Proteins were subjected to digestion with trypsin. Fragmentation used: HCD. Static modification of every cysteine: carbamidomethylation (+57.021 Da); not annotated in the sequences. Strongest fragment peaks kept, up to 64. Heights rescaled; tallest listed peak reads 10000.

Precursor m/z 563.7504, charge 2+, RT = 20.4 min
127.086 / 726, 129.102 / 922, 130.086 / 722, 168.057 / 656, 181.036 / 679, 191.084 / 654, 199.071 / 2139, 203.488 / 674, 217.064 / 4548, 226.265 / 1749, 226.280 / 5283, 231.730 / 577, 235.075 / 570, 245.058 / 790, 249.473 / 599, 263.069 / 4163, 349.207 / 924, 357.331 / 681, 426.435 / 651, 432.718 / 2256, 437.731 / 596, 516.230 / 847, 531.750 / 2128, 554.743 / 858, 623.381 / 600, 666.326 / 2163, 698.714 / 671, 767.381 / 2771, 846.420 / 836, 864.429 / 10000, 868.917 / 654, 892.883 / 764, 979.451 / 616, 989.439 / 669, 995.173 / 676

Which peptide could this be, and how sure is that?
M[+15.9949]DPTTSETTK
P(correct): 0.99

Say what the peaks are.
y3 +TTK = 349.207, y6 +TSE = 666.326, y7 +T = 767.381, y8 +P = 864.429, y8^2+ = 432.718, y9 +D = 979.451, b2 +M[+15.9949]D = 263.069, y1-H2O = 129.102, y1-NH3 = 130.086, y8-H2O = 846.420, b2-CH4SO = 199.071, b2-H2O = 245.058, a2 = 235.075, precursor-CH4SO^2+ = 531.750, precursor-H2O^2+ = 554.743, internal-PTTSE = 516.230

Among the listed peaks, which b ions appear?
b2.